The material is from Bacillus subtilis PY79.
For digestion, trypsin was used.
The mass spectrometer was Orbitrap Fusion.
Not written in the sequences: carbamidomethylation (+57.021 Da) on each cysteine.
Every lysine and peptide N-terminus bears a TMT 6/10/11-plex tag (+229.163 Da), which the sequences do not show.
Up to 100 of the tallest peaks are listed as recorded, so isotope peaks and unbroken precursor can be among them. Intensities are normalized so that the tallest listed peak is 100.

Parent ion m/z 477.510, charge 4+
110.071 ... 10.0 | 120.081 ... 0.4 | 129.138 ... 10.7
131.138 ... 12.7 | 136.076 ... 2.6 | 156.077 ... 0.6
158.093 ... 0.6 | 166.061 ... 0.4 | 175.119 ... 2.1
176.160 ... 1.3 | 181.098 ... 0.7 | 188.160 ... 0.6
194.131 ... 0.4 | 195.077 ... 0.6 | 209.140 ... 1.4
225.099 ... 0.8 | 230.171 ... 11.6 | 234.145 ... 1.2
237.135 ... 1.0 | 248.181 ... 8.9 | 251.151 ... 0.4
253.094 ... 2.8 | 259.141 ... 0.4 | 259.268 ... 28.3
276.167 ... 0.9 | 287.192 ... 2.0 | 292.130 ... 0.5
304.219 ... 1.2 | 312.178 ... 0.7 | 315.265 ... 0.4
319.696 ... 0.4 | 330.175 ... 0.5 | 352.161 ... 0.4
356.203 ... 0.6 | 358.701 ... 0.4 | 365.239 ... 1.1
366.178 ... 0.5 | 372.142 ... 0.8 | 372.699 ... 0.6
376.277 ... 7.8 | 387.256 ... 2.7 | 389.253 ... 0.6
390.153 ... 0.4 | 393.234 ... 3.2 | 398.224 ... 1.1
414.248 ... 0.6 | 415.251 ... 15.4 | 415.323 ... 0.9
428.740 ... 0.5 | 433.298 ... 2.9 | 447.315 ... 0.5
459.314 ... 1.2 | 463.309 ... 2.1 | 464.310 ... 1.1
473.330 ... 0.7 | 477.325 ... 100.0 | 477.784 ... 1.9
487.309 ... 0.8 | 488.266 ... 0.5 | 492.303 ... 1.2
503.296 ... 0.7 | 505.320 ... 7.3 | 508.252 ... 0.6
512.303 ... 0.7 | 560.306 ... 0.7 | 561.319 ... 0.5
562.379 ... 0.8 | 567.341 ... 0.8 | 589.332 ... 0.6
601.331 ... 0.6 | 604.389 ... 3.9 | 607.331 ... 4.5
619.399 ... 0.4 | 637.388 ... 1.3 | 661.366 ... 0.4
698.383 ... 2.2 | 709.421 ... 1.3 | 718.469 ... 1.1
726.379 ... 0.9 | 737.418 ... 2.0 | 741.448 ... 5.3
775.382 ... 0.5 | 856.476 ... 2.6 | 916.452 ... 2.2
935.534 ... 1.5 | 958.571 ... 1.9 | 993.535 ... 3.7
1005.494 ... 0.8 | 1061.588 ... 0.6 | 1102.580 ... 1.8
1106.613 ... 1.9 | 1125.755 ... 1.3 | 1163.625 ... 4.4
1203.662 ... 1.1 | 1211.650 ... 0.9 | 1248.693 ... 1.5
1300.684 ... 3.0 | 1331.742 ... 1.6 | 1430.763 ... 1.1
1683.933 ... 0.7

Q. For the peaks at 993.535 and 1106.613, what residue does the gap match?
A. With a residue mass of 113.084, leucine or isoleucine (L/I) matches the gap of 113.078.

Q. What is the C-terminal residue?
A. Lysine (K)

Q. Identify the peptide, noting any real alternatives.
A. GQPM(+15.99)AAIHDHVEK
P(correct): 99%
Also possible: none

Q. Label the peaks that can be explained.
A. 376.277 is y1+; 505.320 is y2+; 604.389 is y3+; 741.448 is y4+; 856.476 is y5+; 428.740 is y5++; 993.535 is y6+; 1106.613 is y7+; 589.332 is y8++; 1248.693 is y9+; 287.192 is b1+; 415.251 is b2+; 512.303 is b3+; 487.309 is y2-H2O+; 488.266 is y6-H2O++; 398.224 is b2-NH3+; 737.418 is b6-CH4SO+; 1102.580 is b9-CH4SO+; 387.256 is a2+; 352.161 is int. DHV; 366.178 is int. IHD; 390.153 is int. HDH; 110.071 is immonium H; 230.171 is whole tag; 129.138 is tag reporter; 131.138 is tag reporter

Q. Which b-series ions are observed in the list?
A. b1, b2 and b3.

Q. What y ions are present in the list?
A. y1, y2, y3, y4, y5, y6, y7, y8 and y9.